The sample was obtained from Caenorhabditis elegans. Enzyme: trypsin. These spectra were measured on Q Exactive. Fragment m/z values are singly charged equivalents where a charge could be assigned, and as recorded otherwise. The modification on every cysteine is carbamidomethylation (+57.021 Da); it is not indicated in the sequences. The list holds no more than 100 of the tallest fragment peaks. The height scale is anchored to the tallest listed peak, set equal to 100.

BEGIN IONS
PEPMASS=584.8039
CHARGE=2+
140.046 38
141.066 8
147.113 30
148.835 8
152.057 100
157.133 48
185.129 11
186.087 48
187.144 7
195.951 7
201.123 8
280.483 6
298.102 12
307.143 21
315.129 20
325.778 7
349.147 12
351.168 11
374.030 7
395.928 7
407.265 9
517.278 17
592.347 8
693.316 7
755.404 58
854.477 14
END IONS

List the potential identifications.
ANEVYNAFIK
Conf.: 99%

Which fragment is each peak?
755.40 (y6) | 186.09 (b2) | 147.11 (y1) | 315.13 (b3) | 854.48 (y7) | 298.10 (b3-17) | 349.15 (int(YNA)) | 407.27 (y3) | 592.35 (y5)

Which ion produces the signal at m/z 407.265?
For m/z 407.265, the assignment is y3: the last 3 residues (FIK), charge 1+.

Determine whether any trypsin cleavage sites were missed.
No site was missed.

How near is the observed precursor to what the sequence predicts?
Calculated m/z: 584.8035; error: +0.7 ppm.